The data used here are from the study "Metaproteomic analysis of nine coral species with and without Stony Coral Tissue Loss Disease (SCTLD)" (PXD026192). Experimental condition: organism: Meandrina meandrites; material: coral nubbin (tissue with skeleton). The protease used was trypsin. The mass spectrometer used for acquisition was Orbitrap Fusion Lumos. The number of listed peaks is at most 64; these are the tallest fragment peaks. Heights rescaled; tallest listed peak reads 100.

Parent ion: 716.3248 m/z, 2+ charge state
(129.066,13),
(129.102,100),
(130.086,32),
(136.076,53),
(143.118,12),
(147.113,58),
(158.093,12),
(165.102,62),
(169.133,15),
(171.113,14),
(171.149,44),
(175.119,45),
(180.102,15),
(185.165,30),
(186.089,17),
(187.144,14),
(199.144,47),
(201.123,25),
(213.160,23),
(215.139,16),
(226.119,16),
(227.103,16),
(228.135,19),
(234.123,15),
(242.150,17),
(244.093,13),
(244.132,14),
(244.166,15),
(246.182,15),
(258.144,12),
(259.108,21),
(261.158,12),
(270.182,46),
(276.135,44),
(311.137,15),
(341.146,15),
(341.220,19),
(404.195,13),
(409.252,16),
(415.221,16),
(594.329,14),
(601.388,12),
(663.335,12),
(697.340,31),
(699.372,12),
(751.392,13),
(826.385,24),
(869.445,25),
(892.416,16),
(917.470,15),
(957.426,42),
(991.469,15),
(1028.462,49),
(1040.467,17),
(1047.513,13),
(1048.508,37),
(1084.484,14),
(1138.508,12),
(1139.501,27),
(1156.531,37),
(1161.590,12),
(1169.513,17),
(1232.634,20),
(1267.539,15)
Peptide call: FQQAMECGGAYVK
ID confidence: 99%
Alternatives: none found
Modifications: none
Molecular formula: C62H94N16O19S2
Error: +1.9 ppm
Share of listed intensity explained: 41%
Bond coverage: 9 of 12
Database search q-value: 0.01
Residues whose order the peaks leave open: F1-Q2, G8-A10
Peak assignments: {"129.102": "y1-H2O", "147.113": "y1", "136.076": "immonium Y", "1028.462": "y10", "276.135": "b2", "957.426": "y9", "1156.531": "y11", "130.086": "y1-NH3", "697.340": "y7", "1139.501": "y11-NH3", "826.385": "y8", "259.108": "b2-NH3", "186.089": "internal GGA", "409.252": "y3", "1267.539": "b12-H2O", "246.182": "y2", "594.329": "y6", "404.195": "b3", "1138.508": "y11-H2O"}